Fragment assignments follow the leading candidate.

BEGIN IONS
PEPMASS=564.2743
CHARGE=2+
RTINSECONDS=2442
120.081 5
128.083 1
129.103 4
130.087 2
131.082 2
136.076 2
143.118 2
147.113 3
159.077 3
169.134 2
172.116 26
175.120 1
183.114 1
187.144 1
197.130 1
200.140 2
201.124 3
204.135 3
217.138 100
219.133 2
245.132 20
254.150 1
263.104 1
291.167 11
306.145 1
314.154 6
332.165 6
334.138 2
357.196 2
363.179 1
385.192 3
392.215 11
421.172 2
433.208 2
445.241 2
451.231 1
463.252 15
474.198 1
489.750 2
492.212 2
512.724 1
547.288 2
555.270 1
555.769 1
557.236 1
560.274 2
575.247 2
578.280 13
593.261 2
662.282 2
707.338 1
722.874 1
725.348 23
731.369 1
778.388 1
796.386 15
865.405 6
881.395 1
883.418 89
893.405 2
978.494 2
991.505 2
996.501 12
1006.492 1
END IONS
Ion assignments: {"y1": 147.113, "y2": 204.135, "y3": 291.167, "y4": 392.215, "y5": 463.252, "y6": 578.280, "y7": 725.348, "y7 2+": 363.179, "y8": 796.386, "y9": 883.418, "y10": 996.501, "b2": 245.132, "b3": 332.165, "y1-H2O": 129.103, "y1-NH3": 130.087, "y5-H2O": 445.241, "y6-H2O": 560.274, "y7-H2O": 707.338, "y9-H2O": 865.405, "y9-H2O 2+": 433.208, "y10-H2O": 978.494, "y10-H2O 2+": 489.750, "b3-H2O": 314.154, "b4-H2O": 385.192, "a2": 217.138, "prec-H2O 2+": 555.270, "SA-CO internal": 131.082, "SA internal": 159.077, "LS-H2O internal": 183.114, "LS internal": 201.124, "FN[+0.9840] internal": 263.104, "SAF internal": 306.145, "AFN[+0.9840] internal": 334.138, "SAFN[+0.9840] internal": 421.172, "imm(F)": 120.081, "prec-H2O 2+ M+1": 555.769}
Best match: MLSAFN[+0.9840]ATSGK
How sure: confident
Mods: deamidation on N6
Molecular formula: C48H78N12O17S
Theoretical neutral mass: 1126.5329 Da
Precursor error: +1.1 ppm
Matched intensity: 85%
Protein match: Protein FAM234B (FAM234B, A2RU67)
Species: Homo sapiens
Order not fixed by the main ion series: none

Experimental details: Sample species: Homo sapiens. Digest: trypsin. Fragmentation type: HCD.